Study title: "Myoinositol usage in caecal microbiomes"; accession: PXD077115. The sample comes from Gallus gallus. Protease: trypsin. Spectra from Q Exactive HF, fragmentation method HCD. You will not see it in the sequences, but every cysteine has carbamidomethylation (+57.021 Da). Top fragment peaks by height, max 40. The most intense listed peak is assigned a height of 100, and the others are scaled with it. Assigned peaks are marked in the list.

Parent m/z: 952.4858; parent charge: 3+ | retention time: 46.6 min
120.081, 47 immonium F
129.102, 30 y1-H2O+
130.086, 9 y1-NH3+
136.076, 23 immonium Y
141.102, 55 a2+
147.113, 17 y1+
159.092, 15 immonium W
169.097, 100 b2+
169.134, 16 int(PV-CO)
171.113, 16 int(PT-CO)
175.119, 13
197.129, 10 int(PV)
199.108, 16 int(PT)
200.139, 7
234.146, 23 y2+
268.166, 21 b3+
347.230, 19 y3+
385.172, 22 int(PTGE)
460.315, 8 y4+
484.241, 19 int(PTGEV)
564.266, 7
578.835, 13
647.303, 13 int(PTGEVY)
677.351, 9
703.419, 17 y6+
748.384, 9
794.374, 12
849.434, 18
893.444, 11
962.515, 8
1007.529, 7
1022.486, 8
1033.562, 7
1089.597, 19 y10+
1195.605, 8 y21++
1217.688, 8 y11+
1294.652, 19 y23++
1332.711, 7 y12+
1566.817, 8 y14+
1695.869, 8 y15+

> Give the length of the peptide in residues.
26 residues.

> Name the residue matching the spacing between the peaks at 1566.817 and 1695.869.
A residue mass of 129.043, that of glutamate (E), matches the observed gap of 129.052.

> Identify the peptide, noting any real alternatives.
#1 APVPTGEVYFVESFDKGTLDGWILSK	99%

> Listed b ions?
b2 and b3.

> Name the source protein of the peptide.
Calnexin (CANX, A0A8V0YS98), residues 65 to 90 (not unique: other genes encoding it, 1).

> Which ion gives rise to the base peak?
The ion b2+ gives the peak at m/z 169.097; it corresponds to the first 2 residues (AP), charge 1+.